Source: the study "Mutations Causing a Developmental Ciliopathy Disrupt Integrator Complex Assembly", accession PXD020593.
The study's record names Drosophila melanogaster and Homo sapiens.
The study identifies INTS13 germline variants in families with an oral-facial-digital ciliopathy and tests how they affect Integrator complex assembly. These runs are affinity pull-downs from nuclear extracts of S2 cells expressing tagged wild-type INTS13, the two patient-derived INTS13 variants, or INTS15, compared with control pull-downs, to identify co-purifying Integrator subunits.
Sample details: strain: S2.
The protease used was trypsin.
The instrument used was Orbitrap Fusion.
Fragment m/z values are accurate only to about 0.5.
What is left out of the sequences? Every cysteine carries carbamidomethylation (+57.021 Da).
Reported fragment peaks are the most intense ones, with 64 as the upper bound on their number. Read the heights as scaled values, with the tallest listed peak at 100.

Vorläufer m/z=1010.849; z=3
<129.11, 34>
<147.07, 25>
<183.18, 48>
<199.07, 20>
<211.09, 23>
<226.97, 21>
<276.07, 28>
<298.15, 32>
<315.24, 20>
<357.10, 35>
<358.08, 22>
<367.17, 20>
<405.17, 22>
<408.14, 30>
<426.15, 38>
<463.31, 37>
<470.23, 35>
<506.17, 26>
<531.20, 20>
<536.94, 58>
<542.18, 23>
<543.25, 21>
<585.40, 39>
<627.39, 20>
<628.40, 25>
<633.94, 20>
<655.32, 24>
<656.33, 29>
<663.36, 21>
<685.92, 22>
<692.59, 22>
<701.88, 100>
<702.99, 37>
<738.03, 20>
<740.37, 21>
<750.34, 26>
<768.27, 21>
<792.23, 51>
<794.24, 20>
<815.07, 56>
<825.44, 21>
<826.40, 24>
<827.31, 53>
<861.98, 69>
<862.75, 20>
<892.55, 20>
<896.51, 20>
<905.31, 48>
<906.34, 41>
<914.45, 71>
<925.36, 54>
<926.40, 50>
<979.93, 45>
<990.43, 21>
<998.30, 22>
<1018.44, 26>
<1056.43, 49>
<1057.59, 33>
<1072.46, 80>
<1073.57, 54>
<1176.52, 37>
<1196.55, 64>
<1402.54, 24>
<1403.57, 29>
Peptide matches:
1. KATLQIGNVM(+15.99)PLSQMPEGTIICNLEEK (more likely than not)
2. KATLQIGNVMPLSQM(+15.99)PEGTIICNLEEK (less likely)
These differ only in where the modification sits.
Observed mass: 3029.525 Da
Peaks accounted for for the first candidate: {"701.88": "y12^2", "1072.46": "b10", "536.94": "b10^2", "815.07": "b15^2", "1073.57": "b10 isotope", "925.36": "b9", "792.23": "y6", "905.31": "y7", "979.93": "y17^2", "585.40": "b11^2", "1176.52": "y10", "463.31": "b9^2", "357.10": "b7^2", "276.07": "y2", "1018.44": "y8", "147.07": "y1", "1402.54": "y12", "826.40": "b8", "655.32": "b6", "542.18": "b5", "405.17": "y3", "740.37": "b14-18^2"}